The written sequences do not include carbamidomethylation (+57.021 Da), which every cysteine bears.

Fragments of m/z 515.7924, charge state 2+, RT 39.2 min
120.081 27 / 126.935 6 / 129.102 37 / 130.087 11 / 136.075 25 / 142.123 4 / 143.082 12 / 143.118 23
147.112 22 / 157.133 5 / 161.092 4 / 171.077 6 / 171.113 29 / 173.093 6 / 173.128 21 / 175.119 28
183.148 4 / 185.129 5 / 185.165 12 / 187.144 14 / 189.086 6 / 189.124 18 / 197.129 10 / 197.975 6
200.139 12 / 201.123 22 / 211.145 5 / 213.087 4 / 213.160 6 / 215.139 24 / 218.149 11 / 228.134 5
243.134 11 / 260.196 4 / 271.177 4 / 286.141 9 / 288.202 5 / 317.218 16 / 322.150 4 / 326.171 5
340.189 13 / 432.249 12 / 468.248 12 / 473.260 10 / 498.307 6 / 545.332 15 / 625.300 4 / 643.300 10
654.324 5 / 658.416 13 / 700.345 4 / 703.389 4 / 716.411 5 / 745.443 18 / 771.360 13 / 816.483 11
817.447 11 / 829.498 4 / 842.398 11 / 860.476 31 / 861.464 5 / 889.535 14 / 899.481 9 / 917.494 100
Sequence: IGDSLLDVAK - confident, 99%
Mods: none
Mass error: -0.4 ppm
Explained intensity: 48%
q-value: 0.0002
Observed mass: 1029.570 Da
Interpreted peaks: [(917.494, "y9"), (129.102, "y1-H2O"), (860.476, "y8"), (171.113, "b2"), (143.118, "a2"), (201.123, "y2-NH3"), (147.112, "y1"), (745.443, "y7"), (317.218, "y3"), (545.332, "y5"), (658.416, "y6"), (432.249, "y4"), (468.248, "b5-H2O"), (200.139, "y2-H2O"), (130.087, "y1-NH3"), (218.149, "y2"), (286.141, "b3"), (899.481, "y9-H2O")]

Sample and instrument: The proteins were cleaved with trypsin. Fragmentation used: HCD.